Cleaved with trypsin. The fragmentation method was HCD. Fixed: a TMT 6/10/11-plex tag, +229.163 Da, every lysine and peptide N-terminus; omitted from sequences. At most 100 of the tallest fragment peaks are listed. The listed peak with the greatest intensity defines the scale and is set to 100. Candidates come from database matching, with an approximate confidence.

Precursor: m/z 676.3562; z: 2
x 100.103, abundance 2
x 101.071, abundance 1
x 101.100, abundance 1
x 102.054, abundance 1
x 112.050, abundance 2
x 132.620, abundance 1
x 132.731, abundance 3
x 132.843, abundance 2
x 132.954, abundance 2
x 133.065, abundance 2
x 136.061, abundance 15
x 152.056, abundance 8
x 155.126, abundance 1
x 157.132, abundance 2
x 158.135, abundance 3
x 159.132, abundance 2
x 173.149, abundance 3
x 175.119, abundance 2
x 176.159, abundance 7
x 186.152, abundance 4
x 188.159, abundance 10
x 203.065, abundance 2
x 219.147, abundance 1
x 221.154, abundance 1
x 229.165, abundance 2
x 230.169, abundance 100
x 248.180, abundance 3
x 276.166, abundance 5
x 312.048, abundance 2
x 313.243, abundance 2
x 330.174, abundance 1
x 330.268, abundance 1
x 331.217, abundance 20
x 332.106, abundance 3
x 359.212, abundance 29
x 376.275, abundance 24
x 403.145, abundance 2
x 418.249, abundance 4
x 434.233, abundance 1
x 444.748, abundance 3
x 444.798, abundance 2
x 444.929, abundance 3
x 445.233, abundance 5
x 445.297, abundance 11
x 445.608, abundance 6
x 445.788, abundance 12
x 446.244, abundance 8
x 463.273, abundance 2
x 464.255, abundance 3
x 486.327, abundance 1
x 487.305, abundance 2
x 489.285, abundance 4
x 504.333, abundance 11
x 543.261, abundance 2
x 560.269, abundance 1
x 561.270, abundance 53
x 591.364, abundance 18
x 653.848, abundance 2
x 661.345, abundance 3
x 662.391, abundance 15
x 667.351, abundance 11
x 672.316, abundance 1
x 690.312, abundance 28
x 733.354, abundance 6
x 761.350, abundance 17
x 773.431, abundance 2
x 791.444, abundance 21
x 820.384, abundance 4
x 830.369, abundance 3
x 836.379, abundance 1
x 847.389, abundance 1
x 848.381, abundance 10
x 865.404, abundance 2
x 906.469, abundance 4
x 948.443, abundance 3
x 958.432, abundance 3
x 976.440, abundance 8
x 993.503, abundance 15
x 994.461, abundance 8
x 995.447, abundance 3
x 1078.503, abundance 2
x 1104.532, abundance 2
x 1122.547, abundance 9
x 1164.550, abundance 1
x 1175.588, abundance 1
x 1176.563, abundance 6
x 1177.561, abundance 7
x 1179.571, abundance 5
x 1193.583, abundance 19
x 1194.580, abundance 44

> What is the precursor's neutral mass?
Mass (neutral) 1350.698 Da, computed as (m/z − 1.00728) × 2.

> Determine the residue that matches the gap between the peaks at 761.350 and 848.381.
gap=87.031; residue=serine (S); residue mass=87.032

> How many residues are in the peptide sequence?
Residues: 8.

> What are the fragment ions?
imm(Q): 101.071
imm(E): 102.054
internal SD: 203.065
intact tag: 230.169
a1: 331.217
internal SDE: 332.106
b1: 359.212
y1: 376.275
internal SDEA: 403.145
a2: 418.249
b2: 446.244
y2-NH3: 487.305
y2: 504.333
b3-H2O: 543.261
b3: 561.270
y3: 591.364
prec-H2O++: 667.351
b4: 690.312
a5: 733.354
b5: 761.350
y5-H2O: 773.431
y5: 791.444
a6: 820.384
b6-H2O: 830.369
b6: 848.381
y6: 906.469
a7: 948.443
b7-H2O: 958.432
b7: 976.440
y7: 993.503

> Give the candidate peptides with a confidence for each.
ESDEASQK (confidence 0.90)

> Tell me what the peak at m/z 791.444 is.
The ion y5 accounts for m/z 791.444: the last 5 residues (EASQK), charge 1+.

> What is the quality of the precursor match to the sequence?
The expected m/z is 676.3589, making the error -4.0 ppm.

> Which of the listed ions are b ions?
b1, b2, b3, b4, b5, b6 and b7.